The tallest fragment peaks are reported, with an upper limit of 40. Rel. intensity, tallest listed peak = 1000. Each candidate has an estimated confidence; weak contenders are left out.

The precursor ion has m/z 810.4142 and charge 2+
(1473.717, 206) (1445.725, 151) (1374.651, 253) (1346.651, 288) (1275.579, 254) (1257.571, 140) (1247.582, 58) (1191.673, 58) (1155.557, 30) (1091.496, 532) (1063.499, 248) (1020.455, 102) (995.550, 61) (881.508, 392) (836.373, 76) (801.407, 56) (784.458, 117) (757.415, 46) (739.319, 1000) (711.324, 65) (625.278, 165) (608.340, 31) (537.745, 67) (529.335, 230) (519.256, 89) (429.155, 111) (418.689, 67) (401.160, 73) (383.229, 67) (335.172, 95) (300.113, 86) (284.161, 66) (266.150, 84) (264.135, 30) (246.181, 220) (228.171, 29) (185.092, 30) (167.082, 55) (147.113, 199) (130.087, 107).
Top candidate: C(+39.99)REPVNPPSAPSVVK
Chance of being right: 0.75
Not ruled out: something else, 0.25
What each peak is:
130.087  y1-NH3
147.113  y1
167.082  PS-H2O internal
185.092  PS internal
228.171  y2-H2O
246.181  y2
266.150  PSV-H2O internal
284.161  PSV internal
300.113  b2
383.229  PSVV internal
401.160  a3
418.689  b7 2+
429.155  b3
529.335  y5
625.278  b5
711.324  a6
739.319  b6
784.458  y8
801.407  precursor-H2O 2+
836.373  b7
881.508  y9
995.550  y10
1020.455  b9
1063.499  a10
1091.496  b10
1191.673  y12
1247.582  a12
1257.571  b12-H2O
1275.579  b12
1346.651  a13
1374.651  b13
1445.725  a14
1473.717  b14

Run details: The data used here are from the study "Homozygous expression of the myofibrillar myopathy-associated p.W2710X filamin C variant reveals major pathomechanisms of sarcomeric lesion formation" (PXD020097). Derived from Mus musculus. Experimental condition: material: soleus muscle fiber sarcoplasm, laser-microdissected; extract: tryptic digest. Proteolysis was carried out with trypsin. The data come from Q Exactive.